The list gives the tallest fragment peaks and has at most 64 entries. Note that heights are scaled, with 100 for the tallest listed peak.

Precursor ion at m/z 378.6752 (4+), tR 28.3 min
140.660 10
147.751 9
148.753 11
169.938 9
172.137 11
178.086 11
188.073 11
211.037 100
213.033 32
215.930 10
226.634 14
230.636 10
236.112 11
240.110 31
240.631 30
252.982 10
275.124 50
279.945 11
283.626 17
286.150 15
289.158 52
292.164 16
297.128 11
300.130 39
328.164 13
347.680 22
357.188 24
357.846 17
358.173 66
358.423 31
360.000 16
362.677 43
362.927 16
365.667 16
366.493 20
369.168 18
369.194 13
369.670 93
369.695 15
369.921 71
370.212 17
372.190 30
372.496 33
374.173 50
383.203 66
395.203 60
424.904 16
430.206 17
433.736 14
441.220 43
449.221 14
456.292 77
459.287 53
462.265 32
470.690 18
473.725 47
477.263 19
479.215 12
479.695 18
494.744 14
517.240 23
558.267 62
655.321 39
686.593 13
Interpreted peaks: 441.220 -> y3 +HER, 430.206 -> y7++, 473.725 -> y8++ +S, 517.240 -> y9++ +S, 275.124 -> b2 +HH, 479.215 -> b4 +FG, 240.110 -> b4++, 283.626 -> b5++ +S, 479.695 -> b9++, 286.150 -> y2-H2O, 470.690 -> b9-H2O++, 362.677 -> prec-CH4SO++++, 374.173 -> prec-H2O++++, 362.927 -> prec-CH4SO++++ isotope
Interpretation: HHFGSSGM[Oxidation]TLHER
Confidence in the match: 99%
Runners-up: nothing close
PTMs: oxidation on M8; Matched intensity: 22%; Cleavages seen: 6 of 12; Protein: Thyroid hormone receptor-associated protein 3 (Thrap3, Q569Z6); Location: 638-650; Observed mass: 1510.672 Da; Stretches of unproven order: F3-G4, G7-T9, H11-R13

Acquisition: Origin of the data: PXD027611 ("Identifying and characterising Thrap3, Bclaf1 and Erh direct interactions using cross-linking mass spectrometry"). This sample is of Mus musculus origin. The sample: strain: mouse embryonic stem cells; material: nuclear extract; treatment: DSSO cross-linking; extract: anti-ARID1A immunoprecipitation, high-pH reversed-phase fractionated. Proteins were proteolysed with trypsin. For these measurements the instrument was Orbitrap Fusion Lumos and fragmentation was done by CID.